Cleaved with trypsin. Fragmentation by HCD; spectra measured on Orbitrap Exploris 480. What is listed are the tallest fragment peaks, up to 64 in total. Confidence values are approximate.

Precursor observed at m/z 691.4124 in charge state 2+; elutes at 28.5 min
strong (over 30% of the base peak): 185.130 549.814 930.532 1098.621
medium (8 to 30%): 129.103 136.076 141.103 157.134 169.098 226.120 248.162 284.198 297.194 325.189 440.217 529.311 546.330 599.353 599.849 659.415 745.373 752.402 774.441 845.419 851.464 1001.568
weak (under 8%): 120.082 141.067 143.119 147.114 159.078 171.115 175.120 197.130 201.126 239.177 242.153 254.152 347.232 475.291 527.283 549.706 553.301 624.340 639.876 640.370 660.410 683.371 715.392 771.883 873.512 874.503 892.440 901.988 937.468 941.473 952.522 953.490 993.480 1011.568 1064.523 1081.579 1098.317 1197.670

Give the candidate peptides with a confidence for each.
{"LAVPAGVDLAQVTK": 0.99}

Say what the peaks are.
y1 = 147.114, y2 = 248.162, y3 = 347.232, y4 = 475.291, y5 = 546.330, y6 = 659.415, y7 = 774.441, y8 = 873.512, y9 = 930.532, y10 = 1001.568, y11 = 1098.621, y11^2 = 549.814, y12^2 = 599.353, b2 = 185.130, b3 = 284.198, y1-18 = 129.103, a2 = 157.134, PA-28 internal = 141.103, AV-28 internal = 143.119, PA internal = 169.098, AV internal = 171.115, VP internal = 197.130, VT internal = 201.126, PAG internal = 226.120, VPAG internal = 325.189, PAGVD internal = 440.217, PAGVDL internal = 553.301, y12^2 M+1 = 599.849

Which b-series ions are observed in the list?
b2 and b3.

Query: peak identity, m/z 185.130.
The ion b2 accounts for m/z 185.130: the first 2 residues (LA), charge 1+.